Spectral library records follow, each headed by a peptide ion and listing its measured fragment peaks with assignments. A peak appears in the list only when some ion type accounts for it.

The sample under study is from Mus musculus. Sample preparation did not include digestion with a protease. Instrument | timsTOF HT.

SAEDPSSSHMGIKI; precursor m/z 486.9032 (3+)
peak(243.1720, 44) y2-NH3
peak(349.7037, 50) y6²⁺
peak(403.1508, 46) b4
peak(430.3023, 212) y4
peak(439.2136, 48) internal-HMGI
peak(480.2567, 108) y9²⁺
peak(519.7750, 54) y10-H2O²⁺
peak(520.2735, 87) y10-NH3²⁺
peak(528.7802, 999) y10²⁺
peak(561.3433, 87) y5
peak(586.2952, 216) y11²⁺
peak(627.2560, 68) internal-PSSSHM
peak(872.4663, 281) y8
peak(959.4957, 215) y9
peak(1056.5493, 103) y10
Match probability: 99%

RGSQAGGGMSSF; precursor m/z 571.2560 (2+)
peak(253.1153, 349) y2
peak(307.6577, 40) b7²⁺
peak(336.1653, 104) b8²⁺
peak(340.1494, 106) y3
peak(401.6884, 40) b9²⁺
peak(429.2234, 146) b4
peak(436.1960, 172) b10-H2O²⁺
peak(445.1988, 125) b10²⁺
peak(479.7129, 132) b11-H2O²⁺
peak(500.2571, 279) b5
peak(528.2110, 45) y5
peak(557.2801, 127) b6
peak(562.2472, 64) prec-H2O²⁺
peak(614.3007, 226) b7
peak(642.2552, 76) y7
peak(671.3215, 913) b8
peak(774.3630, 145) a9
peak(802.3636, 999) b9
peak(861.4050, 56) a10
peak(871.3812, 168) b10-H2O
peak(889.3952, 679) b10
peak(948.4271, 44) a11
peak(976.4243, 286) b11
Match probability: 99%